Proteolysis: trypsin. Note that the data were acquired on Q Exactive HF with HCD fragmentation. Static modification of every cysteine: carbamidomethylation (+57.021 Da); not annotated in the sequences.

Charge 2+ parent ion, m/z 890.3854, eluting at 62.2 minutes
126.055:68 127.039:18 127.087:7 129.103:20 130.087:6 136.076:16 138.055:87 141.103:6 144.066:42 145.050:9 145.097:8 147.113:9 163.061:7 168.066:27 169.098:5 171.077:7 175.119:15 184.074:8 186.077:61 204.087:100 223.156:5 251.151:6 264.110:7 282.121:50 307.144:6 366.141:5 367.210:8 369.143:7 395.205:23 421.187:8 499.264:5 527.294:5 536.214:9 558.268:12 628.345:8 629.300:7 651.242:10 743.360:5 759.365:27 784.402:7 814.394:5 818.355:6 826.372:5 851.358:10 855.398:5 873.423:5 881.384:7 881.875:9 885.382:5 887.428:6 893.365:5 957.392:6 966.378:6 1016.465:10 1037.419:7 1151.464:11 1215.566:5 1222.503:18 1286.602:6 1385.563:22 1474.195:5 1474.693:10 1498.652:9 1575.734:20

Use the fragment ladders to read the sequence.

With m/z 890.3854 and charge 2+, the precursor has a neutral mass of 1778.756 Da.

y ions: C-terminus first, starting mass water plus a proton (19.018):
y1 147.113: +128.095 = K
y2 307.144: +160.031 = C(+57.02)
y3 421.187: +114.043 = N
y4 536.214: +115.027 = D
y5 651.242: +115.028 = D
y7 851.358: +200.116 = a gap that could be L/I + S, or T + V
y8 966.378: +115.020 = D
y9 1037.419: +71.041 = A
y10 1151.464: +114.045 = N
y11 1222.503: +71.039 = A
y12 1385.563: +163.060 = Y
y13 1498.652: +113.089 = L/I
What remains between the final y ion and the whole peptide (MH+)? 281.11 = an unresolved gap

In the b series, reading runs from the N-terminus and begins at a proton (1.007):
b(n) 282.121: +281.114 = an unresolved gap
b(n) 395.205: +113.084 = L/I
b(n) 558.268: +163.063 = Y
b(n) 629.300: +71.032 = A

What the steps support is {281.114}LYANAD{200.116}DDNCK; they leave the rest open. Read L as L or I.

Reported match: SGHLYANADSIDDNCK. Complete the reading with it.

281.114: SGH, 281.112 by calculation
200.116: SI, 200.116 by calculation
The whole peptide comes to 1778.753 Da, against 1778.756 measured.

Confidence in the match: near certain
Labelled peaks: {"129.103": "y1-H2O", "130.087": "y1-NH3", "136.076": "Imm-Y", "147.113": "y1", "264.110": "b3-H2O", "282.121": "b3", "307.144": "y2", "367.210": "a4", "395.205": "b4", "421.187": "y3", "536.214": "y4", "558.268": "b5", "629.300": "b6", "651.242": "y5", "818.355": "y14++", "851.358": "y7", "881.384": "p-H2O++", "881.875": "p-NH3++", "966.378": "y8", "1037.419": "y9", "1151.464": "y10", "1222.503": "y11", "1385.563": "y12", "1498.652": "y13"}